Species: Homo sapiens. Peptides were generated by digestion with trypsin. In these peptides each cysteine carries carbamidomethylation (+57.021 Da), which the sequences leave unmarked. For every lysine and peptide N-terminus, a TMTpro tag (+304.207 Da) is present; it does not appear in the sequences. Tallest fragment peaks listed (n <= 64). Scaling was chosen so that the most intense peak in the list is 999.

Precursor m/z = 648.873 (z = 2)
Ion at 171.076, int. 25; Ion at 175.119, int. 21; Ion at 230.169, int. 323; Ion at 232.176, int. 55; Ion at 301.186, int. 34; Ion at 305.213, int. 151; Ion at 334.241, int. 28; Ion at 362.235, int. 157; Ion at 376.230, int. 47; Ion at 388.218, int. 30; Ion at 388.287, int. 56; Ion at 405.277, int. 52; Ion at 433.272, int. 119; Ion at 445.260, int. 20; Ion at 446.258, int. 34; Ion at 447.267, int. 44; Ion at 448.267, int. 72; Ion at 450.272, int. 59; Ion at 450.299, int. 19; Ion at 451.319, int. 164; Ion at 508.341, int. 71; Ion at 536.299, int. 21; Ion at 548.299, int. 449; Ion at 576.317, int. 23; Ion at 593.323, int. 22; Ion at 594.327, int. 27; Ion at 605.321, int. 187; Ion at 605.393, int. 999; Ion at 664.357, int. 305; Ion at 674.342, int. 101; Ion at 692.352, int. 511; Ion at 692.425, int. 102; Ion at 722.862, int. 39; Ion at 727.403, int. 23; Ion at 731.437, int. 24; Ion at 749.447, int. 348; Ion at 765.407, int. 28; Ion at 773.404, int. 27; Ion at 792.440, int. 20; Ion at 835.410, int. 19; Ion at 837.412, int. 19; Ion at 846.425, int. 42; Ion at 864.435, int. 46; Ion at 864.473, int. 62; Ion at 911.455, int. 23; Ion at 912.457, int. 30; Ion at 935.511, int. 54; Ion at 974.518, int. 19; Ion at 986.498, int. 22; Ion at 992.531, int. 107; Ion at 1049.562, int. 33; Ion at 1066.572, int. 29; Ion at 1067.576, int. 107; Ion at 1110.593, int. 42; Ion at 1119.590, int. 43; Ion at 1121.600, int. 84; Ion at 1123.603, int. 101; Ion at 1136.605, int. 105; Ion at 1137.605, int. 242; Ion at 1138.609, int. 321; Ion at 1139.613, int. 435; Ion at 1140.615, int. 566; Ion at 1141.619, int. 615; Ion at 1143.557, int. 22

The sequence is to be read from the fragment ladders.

The uncharged mass of the precursor at m/z 648.873 (2+) is 1295.731 Da.

y series, read from the C-terminus, beginning at water plus a proton (19.018):
y1 451.319: +432.301 = K(+304.21)
y2 508.341: +57.022 = G
y3 605.393: +97.052 = P
y4 692.425: +87.032 = S
y5 749.447: +57.022 = G
y6 864.473: +115.026 = D
y7 935.511: +71.038 = A
Remaining mass between the last y ion and MH+: 361.23 = G with the terminal +304.21

For the b series, read from the N-terminus and start from a proton (1.007):
b1 362.235: +361.228 = G with the terminal +304.21
b2 433.272: +71.037 = A
b3 548.299: +115.027 = D
b4 605.321: +57.022 = G
b5 692.352: +87.031 = S
b7 846.425: +154.073 = a gap that could be G + P
MH+ less water exceeds the last b ion by 432.30, corresponding to K(+304.21)

The matched peptide reads GADGSPGK and has a calculated mass of 1295.733 Da.

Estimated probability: 99%
Fragment ions: y1 +K 451.319; y2 +G 508.341; y3 +P 605.393; y4 +S 692.425; y5 +G 749.447; y6 +D 864.473; y7 +A 935.511; b1 +G 362.235; b2 +A 433.272; b3 +D 548.299; b4 +G 605.321; b5 +S 692.352; b7 +PG 846.425; y5-H2O 731.437; b5-H2O 674.342; a1 334.241; a2 405.277; a5 664.357; intact tag 305.213